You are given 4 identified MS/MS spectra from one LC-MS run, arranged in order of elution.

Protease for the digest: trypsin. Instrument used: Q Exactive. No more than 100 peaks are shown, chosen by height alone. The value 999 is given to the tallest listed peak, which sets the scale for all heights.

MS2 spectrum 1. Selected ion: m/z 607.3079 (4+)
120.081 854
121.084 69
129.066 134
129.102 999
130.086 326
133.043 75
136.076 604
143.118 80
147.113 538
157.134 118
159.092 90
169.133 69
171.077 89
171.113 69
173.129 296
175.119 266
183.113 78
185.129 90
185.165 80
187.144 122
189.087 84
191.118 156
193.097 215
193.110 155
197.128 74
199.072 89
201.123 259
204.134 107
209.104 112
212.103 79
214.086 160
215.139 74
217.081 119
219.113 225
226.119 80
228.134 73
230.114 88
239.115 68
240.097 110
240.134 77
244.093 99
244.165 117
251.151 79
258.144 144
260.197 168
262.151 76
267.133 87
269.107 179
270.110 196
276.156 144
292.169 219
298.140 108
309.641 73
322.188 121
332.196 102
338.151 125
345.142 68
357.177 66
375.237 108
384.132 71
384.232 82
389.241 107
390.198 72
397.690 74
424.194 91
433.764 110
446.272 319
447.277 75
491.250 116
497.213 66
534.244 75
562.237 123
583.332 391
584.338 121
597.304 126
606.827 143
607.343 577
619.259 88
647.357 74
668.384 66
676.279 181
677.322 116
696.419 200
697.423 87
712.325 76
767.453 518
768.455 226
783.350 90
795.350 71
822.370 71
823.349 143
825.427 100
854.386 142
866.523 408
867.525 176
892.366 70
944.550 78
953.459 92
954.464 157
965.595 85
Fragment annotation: 120.081 = Imm-F, 121.084 = Imm-F M+1, 175.119 = y1, 239.115 = b2-H2O, 240.097 = b2-NH3, 262.151 = y2, 292.169 = y5²⁺, 309.641 = b6-H2O²⁺, 322.188 = internal-ALH, 338.151 = b7-H2O²⁺, 345.142 = internal-TQD, 375.237 = y3, 384.232 = y7²⁺, 424.194 = b4-H2O, 433.764 = y8²⁺, 446.272 = y4, 447.277 = y4 M+1, 562.237 = b5-NH3, 583.332 = y5, 584.338 = y5 M+1, 619.259 = b6-NH3, 676.279 = b7-NH3, 696.419 = y6, 697.423 = y6 M+1, 767.453 = y7, 768.455 = y7 M+1, 822.370 = b8-H2O, 823.349 = b8-NH3, 866.523 = y8, 867.525 = y8 M+1, 965.595 = y9
Proposed sequence: QQNAHGGFSSTQDTVVALHALSR as its M+2 isotope (fairly confident)
Elemental formula: C102H162N34O35
Calculated monoisotopic mass: 2423.1942 Da

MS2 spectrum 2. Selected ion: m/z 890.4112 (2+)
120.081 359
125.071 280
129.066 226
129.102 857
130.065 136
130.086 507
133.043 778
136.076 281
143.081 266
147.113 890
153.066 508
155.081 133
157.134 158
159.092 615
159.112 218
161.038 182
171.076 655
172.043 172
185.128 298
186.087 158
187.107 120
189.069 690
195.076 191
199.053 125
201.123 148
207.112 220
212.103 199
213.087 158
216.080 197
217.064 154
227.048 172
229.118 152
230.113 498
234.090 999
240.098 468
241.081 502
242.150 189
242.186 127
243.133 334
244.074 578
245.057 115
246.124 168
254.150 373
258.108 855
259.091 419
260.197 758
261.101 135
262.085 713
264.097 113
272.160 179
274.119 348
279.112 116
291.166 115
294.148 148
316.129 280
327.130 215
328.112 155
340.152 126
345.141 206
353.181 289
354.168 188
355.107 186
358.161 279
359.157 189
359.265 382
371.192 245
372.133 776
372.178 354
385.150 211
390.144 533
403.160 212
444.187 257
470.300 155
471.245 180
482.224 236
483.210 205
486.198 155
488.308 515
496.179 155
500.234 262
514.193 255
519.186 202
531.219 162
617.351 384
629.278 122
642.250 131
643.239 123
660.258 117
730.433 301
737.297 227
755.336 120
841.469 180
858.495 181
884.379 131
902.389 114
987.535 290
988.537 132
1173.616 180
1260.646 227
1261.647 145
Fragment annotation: 129.102 = y1-H2O, 130.086 = y1-NH3, 133.043 = a1, 147.113 = y1, 159.092 = Imm-W, 234.090 = a2, 242.186 = y2-H2O, 244.074 = b2-H2O, 260.197 = y2, 262.085 = b2, 327.130 = internal-QES-H2O, 340.152 = internal-EEV-H2O, 345.141 = internal-QES, 353.181 = internal-EQL-H2O, 354.168 = internal-LEE-H2O, 358.161 = internal-EEV, 359.157 = internal-TQE, 359.265 = y3, 371.192 = internal-EQL, 372.133 = b3-H2O, 372.178 = internal-LEE, 385.150 = internal-ESW-H2O, 390.144 = b3, 403.160 = internal-ESW, 444.187 = internal-WEQ, 470.300 = y4-H2O, 471.245 = internal-LEEV, 488.308 = y4, 500.234 = internal-EQLE, 519.186 = b4, 531.219 = internal-QESW, 617.351 = y5, 730.433 = y6, 841.469 = y7-NH3, 858.495 = y7, 987.535 = y8, 988.537 = y8 M+1, 1173.616 = y9, 1260.646 = y10, 1261.647 = y10 M+1
Proposed sequence: C(cam)TQESWEQLEEVLK as its M+1 isotope (fairly confident)
Elemental formula: C76H119N19O28S
Calculated monoisotopic mass: 1777.8193 Da

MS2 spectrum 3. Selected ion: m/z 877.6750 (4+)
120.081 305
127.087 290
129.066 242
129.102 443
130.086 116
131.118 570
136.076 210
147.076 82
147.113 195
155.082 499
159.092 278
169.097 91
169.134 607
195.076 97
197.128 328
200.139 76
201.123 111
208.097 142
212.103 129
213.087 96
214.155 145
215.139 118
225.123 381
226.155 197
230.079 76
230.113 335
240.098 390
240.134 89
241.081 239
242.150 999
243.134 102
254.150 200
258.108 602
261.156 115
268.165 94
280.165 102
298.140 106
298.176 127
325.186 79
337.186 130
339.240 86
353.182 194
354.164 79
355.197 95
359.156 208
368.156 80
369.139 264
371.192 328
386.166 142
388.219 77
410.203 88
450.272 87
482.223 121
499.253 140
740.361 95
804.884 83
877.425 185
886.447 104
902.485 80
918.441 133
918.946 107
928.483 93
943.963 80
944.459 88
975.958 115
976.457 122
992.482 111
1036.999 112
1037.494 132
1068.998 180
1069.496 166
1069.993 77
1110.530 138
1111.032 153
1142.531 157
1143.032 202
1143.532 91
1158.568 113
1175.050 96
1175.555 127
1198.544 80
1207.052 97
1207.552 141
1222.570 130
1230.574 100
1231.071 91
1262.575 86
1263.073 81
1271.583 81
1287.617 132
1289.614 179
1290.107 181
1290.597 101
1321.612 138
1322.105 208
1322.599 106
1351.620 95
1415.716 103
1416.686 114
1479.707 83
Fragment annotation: 120.081 = Imm-F, 129.102 = y1-H2O, 130.086 = y1-NH3, 147.113 = y1, 159.092 = Imm-W, 214.155 = a2, 225.123 = b2-NH3, 242.150 = b2, 254.150 = internal-GPV, 261.156 = y2, 268.165 = internal-LGP, 280.165 = internal-PVT-H2O, 298.176 = internal-PVT, 353.182 = b3-H2O, 354.164 = b3-NH3, 355.197 = internal-GPVT, 359.156 = internal-TQE, 368.156 = internal-QEQ-H2O, 371.192 = b3, 386.166 = internal-QEQ, 482.223 = b4-NH3, 499.253 = b4, 740.361 = y12²⁺, 804.884 = y13²⁺, 877.425 = p⁴⁺, 886.447 = y15-CH4SO²⁺, 918.441 = y15²⁺, 918.946 = y15²⁺ M+1, 928.483 = y8-CH4SO, 943.963 = y16-CH4SO²⁺, 944.459 = y16-CH4SO²⁺ M+1, 975.958 = y16²⁺, 976.457 = y16²⁺ M+1, 992.482 = y8, 1036.999 = y17-CH4SO²⁺, 1037.494 = y17-CH4SO²⁺ M+1, 1068.998 = y17²⁺, 1069.496 = y17²⁺ M+1, 1069.993 = y17²⁺ M+2, 1110.530 = y18-CH4SO²⁺, 1111.032 = y18-CH4SO²⁺ M+1, 1142.531 = y18²⁺, 1143.032 = y18²⁺ M+1, 1143.532 = y18²⁺ M+2, 1158.568 = y10-CH4SO, 1175.050 = y19-CH4SO²⁺, 1175.555 = y19-CH4SO²⁺ M+1, 1198.544 = y19-NH3²⁺, 1207.052 = y19²⁺, 1207.552 = y19²⁺ M+1, 1222.570 = y10, 1262.575 = y20-NH3²⁺, 1263.073 = y20-NH3²⁺ M+1, 1287.617 = y11-CH4SO, 1289.614 = y21-CH4SO²⁺, 1290.107 = y21-CH4SO²⁺ M+1, 1290.597 = y21-CH4SO²⁺ M+2, 1321.612 = y21²⁺, 1322.105 = y21²⁺ M+1, 1322.599 = y21²⁺ M+2, 1351.620 = y11, 1415.716 = y12-CH4SO, 1479.707 = y12
Proposed sequence: LQEQLGPVTQEFWDNLEKETEGLREEM(ox)NK as its M+1 isotope (confident)
Elemental formula: C151H236N40O54S
Calculated monoisotopic mass: 3505.6671 Da

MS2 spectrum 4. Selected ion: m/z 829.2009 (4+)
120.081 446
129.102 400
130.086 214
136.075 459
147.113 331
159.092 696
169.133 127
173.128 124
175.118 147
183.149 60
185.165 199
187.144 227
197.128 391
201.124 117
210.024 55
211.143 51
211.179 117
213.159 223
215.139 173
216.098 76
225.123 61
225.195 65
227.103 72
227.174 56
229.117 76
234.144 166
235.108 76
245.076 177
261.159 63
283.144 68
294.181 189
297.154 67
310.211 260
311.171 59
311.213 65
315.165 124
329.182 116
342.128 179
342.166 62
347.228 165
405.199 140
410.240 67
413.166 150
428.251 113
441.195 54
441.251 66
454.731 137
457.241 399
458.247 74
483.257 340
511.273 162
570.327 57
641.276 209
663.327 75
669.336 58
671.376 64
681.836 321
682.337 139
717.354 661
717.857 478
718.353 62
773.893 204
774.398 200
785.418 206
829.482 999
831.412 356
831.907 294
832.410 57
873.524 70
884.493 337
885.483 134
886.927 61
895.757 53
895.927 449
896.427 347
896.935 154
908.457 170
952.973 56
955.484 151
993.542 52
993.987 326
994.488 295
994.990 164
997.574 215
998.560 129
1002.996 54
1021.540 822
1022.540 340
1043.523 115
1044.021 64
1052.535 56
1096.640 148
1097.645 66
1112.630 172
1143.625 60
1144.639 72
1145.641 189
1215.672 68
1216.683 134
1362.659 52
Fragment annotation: 120.081 = Imm-F, 129.102 = y1-H2O, 130.086 = y1-NH3, 136.075 = Imm-Y, 147.113 = y1, 173.128 = internal-TV-CO, 183.149 = internal-LP-CO, 185.165 = internal-VL-CO, 187.144 = internal-LT-CO, 197.128 = internal-LT-H2O, 201.124 = internal-TV, 211.143 = internal-LP, 213.159 = internal-VL, 215.139 = internal-LT, 216.098 = internal-NT, 227.103 = internal-PE, 229.117 = internal-ID, 245.076 = internal-ED, 294.181 = y2, 297.154 = internal-VNT-H2O, 310.211 = internal-VLP, 311.171 = internal-NTI-H2O, 311.213 = internal-VLP M+1, 315.165 = internal-VNT, 329.182 = internal-NTI, 342.128 = internal-PED, 405.199 = b7²⁺, 413.166 = internal-PEDA, 428.251 = internal-LVNT, 454.731 = b8²⁺, 457.241 = y3, 458.247 = y3 M+1, 511.273 = b9²⁺, 570.327 = y4, 641.276 = internal-PEDAID, 671.376 = y5, 681.836 = b12²⁺, 682.337 = b12²⁺ M+1, 717.354 = b13²⁺, 717.857 = b13²⁺ M+1, 718.353 = b13²⁺ M+2, 773.893 = b14²⁺, 774.398 = b14²⁺ M+1, 785.418 = y6, 831.412 = b15²⁺, 831.907 = b15²⁺ M+1, 832.410 = b15²⁺ M+2, 884.493 = y7, 886.927 = b16-H2O²⁺, 895.927 = b16²⁺, 896.427 = b16²⁺ M+1, 896.935 = b16²⁺ M+2, 908.457 = b8, 993.542 = a9, 993.987 = b18-H2O²⁺, 994.488 = b18-H2O²⁺ M+1, 994.990 = b18-H2O²⁺ M+2, 997.574 = y8, 1002.996 = b18²⁺, 1021.540 = b9, 1022.540 = b9 M+1, 1043.523 = b19-H2O²⁺, 1044.021 = b19-H2O²⁺ M+1, 1052.535 = b19²⁺, 1096.640 = y9, 1097.645 = y9 M+1, 1362.659 = b12
Proposed sequence: TEGHIRDVLPEDAIDELTVLVLVNTIYFK as its M+1 isotope (confident)
Elemental formula: C151H242N36O47
Calculated monoisotopic mass: 3311.7653 Da